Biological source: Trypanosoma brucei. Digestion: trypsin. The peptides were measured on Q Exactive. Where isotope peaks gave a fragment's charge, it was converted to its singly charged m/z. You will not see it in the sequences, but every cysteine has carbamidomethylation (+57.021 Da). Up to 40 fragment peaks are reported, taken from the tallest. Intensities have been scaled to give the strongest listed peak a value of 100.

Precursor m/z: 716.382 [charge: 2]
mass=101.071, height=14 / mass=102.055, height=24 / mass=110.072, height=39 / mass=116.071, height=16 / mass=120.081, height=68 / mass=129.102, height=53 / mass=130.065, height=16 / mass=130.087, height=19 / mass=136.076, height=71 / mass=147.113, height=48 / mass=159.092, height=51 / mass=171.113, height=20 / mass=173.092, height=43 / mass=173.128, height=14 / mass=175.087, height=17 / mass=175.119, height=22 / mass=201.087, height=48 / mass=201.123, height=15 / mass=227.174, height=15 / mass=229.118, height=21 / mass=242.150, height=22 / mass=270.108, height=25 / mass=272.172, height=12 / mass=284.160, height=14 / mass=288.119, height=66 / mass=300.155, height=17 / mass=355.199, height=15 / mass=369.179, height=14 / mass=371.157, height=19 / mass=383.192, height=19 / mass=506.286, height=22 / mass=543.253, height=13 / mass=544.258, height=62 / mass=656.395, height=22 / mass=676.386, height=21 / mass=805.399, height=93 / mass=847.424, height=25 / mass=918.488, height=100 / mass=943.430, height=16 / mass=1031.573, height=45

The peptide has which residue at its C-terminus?
The residue is lysine (K).

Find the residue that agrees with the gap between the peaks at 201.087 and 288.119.
Here the gap is 87.032, a match for serine (S) with its residue mass of 87.032.

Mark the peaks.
[(147.113, "y1 +K"), (805.399, "y7"), (918.488, "y8 +I"), (1031.573, "y9 +L"), (201.087, "b2 +AE"), (288.119, "b3 +S"), (129.102, "y1-H2O"), (130.087, "y1-NH3"), (270.108, "b3-H2O"), (383.192, "b4-H2O"), (173.092, "a2"), (102.055, "imm. E")]

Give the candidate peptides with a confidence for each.
AESLLIEADTELK [confident, 99%]